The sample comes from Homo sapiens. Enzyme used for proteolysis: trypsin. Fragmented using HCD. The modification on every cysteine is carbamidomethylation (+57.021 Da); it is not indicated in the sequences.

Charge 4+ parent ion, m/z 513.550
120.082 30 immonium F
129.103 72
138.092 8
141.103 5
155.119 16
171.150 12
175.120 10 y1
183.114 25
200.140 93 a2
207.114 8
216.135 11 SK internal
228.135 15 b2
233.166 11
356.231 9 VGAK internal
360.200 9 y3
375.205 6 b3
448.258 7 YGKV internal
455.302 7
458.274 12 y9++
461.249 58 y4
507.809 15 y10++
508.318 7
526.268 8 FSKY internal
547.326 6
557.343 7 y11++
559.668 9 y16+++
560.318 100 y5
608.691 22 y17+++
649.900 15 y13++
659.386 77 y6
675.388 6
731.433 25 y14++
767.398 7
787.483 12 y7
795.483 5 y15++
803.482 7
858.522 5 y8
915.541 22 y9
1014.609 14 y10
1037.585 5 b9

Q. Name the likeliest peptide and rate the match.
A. NLFSKYGKVVGAKVVTNAR
Posterior probability: 99%
Alternative assignments: none

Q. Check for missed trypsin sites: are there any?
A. 3; cleavage was missed after K5, K8 and K13.

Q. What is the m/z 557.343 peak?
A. m/z 557.343 is assigned as y11++, that is, the last 11 residues (VVGAKVVTNAR), charge 2+.

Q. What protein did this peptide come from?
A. Scaffold attachment factor B1 (SAFB, Q15424), residues 424 to 442; number of other genes with the same peptide: 1.

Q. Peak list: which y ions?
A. y1, y3, y4, y5, y6, y7, y8, y9, y10, y11, y13, y14, y15, y16 and y17.